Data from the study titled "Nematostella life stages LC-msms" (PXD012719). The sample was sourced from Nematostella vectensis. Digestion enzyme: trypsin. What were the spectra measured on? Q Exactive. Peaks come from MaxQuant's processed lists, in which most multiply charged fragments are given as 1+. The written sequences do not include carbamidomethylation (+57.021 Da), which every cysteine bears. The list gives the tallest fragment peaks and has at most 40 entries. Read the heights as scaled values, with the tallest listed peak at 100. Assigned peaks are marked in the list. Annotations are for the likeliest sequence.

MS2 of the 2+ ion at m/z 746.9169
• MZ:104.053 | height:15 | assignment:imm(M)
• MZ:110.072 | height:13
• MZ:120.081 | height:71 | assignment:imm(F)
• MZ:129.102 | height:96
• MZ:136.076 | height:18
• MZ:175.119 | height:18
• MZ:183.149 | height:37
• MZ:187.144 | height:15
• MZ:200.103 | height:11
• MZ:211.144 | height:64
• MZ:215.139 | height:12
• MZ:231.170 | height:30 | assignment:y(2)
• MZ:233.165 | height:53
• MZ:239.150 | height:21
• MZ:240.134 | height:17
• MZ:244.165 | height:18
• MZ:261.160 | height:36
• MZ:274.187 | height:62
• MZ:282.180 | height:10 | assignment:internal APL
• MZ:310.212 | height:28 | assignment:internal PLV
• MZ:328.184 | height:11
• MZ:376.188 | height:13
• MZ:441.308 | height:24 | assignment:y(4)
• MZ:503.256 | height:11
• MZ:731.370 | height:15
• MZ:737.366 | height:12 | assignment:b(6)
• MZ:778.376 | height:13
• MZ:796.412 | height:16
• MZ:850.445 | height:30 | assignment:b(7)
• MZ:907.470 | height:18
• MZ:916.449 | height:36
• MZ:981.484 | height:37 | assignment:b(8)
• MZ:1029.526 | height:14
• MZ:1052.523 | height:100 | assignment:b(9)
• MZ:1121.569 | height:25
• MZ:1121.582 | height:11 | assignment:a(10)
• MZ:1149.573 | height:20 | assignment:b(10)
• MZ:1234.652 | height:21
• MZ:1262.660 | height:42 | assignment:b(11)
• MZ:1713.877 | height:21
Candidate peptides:
1) KFEQGFIMAPLVL, 0.99
Modified residues: none
Chemical formula: C72H113N15O17S
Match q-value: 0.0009
Source protein: Inosine-5'-monophosphate dehydrogenase (NEMVEDRAFT_v1g177384, A7RG06)
Cleavage: one end was not made by the enzyme